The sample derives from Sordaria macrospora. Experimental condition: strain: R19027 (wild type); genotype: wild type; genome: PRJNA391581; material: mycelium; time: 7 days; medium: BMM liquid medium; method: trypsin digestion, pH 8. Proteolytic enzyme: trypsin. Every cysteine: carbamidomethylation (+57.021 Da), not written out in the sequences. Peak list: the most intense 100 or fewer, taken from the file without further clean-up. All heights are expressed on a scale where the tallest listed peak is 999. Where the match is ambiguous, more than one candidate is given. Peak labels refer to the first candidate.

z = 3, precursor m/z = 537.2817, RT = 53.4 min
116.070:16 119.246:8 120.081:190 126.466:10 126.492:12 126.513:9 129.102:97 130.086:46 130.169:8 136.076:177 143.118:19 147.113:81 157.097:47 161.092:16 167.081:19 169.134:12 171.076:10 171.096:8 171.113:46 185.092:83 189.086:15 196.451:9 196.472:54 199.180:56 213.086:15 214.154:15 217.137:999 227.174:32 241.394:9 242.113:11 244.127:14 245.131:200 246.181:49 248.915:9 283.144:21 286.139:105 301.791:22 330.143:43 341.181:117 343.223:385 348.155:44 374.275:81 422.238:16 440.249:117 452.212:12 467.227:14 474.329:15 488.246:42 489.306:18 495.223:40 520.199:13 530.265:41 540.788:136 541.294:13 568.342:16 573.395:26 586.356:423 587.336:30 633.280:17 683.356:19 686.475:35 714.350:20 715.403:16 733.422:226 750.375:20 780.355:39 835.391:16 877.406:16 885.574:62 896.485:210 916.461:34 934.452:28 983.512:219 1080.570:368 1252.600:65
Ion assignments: 147.113 is y1 +K, 246.181 is y2 +V, 374.275 is y3 +K, 489.306 is y4 +D, 586.356 is y5 +P, 733.422 is y6 +F, 896.485 is y7 +Y, 983.512 is y8 +S, 1080.570 is y9 +P, 540.788 is y9 2+, 683.356 is y12 2+ +LGD, 245.131 is b2 +MI, 530.265 is b5 +LGD, 714.350 is b7 +PS, 877.406 is b8 +Y, 129.102 is y1-H2O, 130.086 is y1-NH3, 568.342 is y5-H2O, 217.137 is a2, 143.118 is int. LG-CO, 157.097 is int. PS-CO, 167.081 is int. PS-H2O, 171.113 is int. LG, 185.092 is int. PS, 199.180 is int. IL-CO, 213.086 is int. DP, 227.174 is int. IL, 244.127 is int. DK, 286.139 is int. LGD, 330.143 is int. PSY-H2O, 341.181 is int. PDK, 348.155 is int. PSY, 440.249 is int. PDKV, 488.246 is int. FPDK, 495.223 is int. PSYF, 120.081 is F immonium, 136.076 is Y immonium, 541.294 is y9 2+ iso1
Peptide: MILGDPSYFPDKVK - very high, 99%
Monoisotopic mass: 1608.8222 Da | Explained intensity: 80% | Bonds covered: 10 of 13 | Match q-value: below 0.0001 | Protein's organism: Sordaria macrospora
Probably mixed in: STAQLVTLLK, 2+, precursor 537.33. Ions: 189.086 is b2, 474.329 is y4, 573.395 is y5, 686.475 is y6, 885.574 is y8